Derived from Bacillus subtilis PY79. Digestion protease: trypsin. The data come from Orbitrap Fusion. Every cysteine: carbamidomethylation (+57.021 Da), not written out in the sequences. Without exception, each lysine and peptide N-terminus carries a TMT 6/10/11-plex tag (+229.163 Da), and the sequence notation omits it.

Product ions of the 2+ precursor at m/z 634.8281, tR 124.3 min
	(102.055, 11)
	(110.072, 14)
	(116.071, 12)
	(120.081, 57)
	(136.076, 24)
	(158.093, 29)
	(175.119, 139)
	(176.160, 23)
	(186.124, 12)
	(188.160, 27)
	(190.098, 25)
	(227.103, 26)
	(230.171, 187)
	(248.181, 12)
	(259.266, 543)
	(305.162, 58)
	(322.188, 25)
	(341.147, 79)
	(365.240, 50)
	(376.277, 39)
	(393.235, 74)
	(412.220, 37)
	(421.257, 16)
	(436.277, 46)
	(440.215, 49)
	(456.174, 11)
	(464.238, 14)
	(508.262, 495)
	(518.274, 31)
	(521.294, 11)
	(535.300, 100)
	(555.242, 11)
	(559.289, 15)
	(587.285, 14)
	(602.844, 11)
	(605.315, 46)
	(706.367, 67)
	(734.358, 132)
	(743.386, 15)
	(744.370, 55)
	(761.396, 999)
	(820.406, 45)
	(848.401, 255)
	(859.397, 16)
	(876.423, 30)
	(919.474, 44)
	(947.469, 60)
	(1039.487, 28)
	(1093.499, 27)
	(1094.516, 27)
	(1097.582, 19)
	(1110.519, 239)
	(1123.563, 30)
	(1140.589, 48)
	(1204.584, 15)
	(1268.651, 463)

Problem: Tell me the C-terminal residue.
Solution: R = arginine.

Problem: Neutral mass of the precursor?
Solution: In daltons, 1267.642, from (m/z − 1.00728) × 2.

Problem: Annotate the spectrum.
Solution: 102.055 (immonium E), 120.081 (immonium F), 136.076 (immonium Y), 158.093 (y1-NH3), 175.119 (y1), 227.103 (int PE), 230.171 (intact tag), 305.162 (y2-NH3), 322.188 (y2), 341.147 (int PEN), 365.240 (a1), 393.235 (b1), 421.257 (y3), 440.215 (int PENV), 456.174 (int DPEN), 508.262 (b2), 518.274 (y4-NH3), 535.300 (y4), 587.285 (int PENVF), 605.315 (b3), 706.367 (a4), 734.358 (b4), 743.386 (y6-H2O), 744.370 (y6-NH3), 761.396 (y6), 820.406 (a5), 848.401 (b5), 859.397 (y7-NH3), 876.423 (y7), 919.474 (a6), 947.469 (b6), 1268.651 (p)

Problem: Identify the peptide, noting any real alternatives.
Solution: YDPENVFR (almost certain)